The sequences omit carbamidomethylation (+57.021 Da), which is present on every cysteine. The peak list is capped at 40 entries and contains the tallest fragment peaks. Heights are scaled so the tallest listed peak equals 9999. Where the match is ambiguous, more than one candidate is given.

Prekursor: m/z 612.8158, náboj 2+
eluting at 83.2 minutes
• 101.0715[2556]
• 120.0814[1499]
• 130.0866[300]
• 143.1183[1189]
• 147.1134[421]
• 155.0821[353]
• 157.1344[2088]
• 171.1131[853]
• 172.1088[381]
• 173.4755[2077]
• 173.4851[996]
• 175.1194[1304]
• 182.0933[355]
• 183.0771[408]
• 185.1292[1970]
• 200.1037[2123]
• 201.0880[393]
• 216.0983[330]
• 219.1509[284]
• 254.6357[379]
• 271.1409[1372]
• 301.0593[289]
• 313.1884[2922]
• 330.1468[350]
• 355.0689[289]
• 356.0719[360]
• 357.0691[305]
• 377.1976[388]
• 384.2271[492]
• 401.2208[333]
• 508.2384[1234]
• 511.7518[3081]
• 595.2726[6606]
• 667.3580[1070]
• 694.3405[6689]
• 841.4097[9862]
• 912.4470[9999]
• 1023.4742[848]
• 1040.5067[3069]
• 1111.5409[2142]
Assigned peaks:
- y1, 175.1194
- y3, 377.1976
- y4, 508.2384
- y5, 595.2726
- y6, 694.3405
- y7, 841.4097
- y8, 912.4470
- y9, 1040.5067
- y10, 1111.5409
- b2, 185.1292
- b3, 313.1884
- b4, 384.2271
- y9-NH3, 1023.4742
- y9-H2O(2+), 511.7518
- a2, 157.1344
- internal-AQ-CO, 172.1088
- internal-AQ, 200.1037
- internal-AQA, 271.1409
- immonium Q, 101.0715
- immonium F, 120.0814
Putative IDs: {"IAQAFVSMMAR": "99%"}
Modified residues: none
Chemical formula: C53H89N15O14S2
Backbone bonds with an ion: 9 of 10
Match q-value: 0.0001
Organism: Nitratidesulfovibrio vulgaris
Order not fixed by the main ion series: M9-A10

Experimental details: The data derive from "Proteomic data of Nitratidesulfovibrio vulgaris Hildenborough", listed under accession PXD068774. The sample derives from Nitratidesulfovibrio vulgaris str. Hildenborough. The enzyme used for digestion was trypsin. The instrument in this experiment was Orbitrap Fusion; ions were fragmented by HCD.